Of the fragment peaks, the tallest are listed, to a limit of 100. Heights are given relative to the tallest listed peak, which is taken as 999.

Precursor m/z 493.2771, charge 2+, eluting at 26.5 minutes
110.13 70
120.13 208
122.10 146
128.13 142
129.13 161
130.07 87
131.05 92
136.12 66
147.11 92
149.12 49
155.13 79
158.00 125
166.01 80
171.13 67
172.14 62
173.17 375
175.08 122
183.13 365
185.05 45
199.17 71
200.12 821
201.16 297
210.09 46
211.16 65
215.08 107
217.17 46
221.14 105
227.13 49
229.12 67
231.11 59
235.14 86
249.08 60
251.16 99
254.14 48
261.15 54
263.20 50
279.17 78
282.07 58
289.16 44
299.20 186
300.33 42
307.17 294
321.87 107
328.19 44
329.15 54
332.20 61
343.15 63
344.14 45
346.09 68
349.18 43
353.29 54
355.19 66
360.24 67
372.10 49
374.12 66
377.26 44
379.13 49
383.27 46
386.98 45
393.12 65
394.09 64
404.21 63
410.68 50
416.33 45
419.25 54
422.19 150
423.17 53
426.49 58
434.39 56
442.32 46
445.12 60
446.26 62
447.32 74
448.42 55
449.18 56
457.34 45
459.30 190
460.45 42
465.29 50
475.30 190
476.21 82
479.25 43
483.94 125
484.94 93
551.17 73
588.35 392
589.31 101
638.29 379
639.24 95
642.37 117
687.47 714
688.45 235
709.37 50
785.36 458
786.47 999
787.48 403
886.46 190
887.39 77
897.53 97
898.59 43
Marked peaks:
  175.08 y1
  360.24 y3
  459.30 y4
  588.35 y5
  687.47 y6
  786.47 y7
  200.12 b2
  299.20 b3
  229.12 y2-NH3
  343.15 y3-NH3
  897.53 y8-NH3
  183.13 b2-NH3
  282.07 b3-NH3
  460.45 y4 iso1
  589.31 y5 iso1
  688.45 y6 iso1
  787.48 y7 iso1
  898.59 y8-NH3 iso1
Likeliest peptide: AQVVEVNAR [confident]
Modified residues: none; Calculated monoisotopic mass: 984.5352 Da; Mass error: +4.5 ppm; Bonds covered: 6 of 8; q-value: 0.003

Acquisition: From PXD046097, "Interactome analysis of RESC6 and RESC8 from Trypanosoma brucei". Sample organism: Trypanosoma brucei. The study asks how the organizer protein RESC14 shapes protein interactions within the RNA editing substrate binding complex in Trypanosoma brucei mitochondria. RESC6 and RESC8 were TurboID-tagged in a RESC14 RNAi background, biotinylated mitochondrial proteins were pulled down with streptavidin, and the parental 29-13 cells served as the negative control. The sample: strain: procyclic form 29-13; material: mitochondrial extract; extract: streptavidin pulldown of biotinylated proteins; genotype: parental (no TurboID). The digesting enzyme was trypsin. Fragmentation was carried out by HCD, with Orbitrap Fusion Lumos as the instrument. The fragment scans are low resolution (about ±0.5 m/z).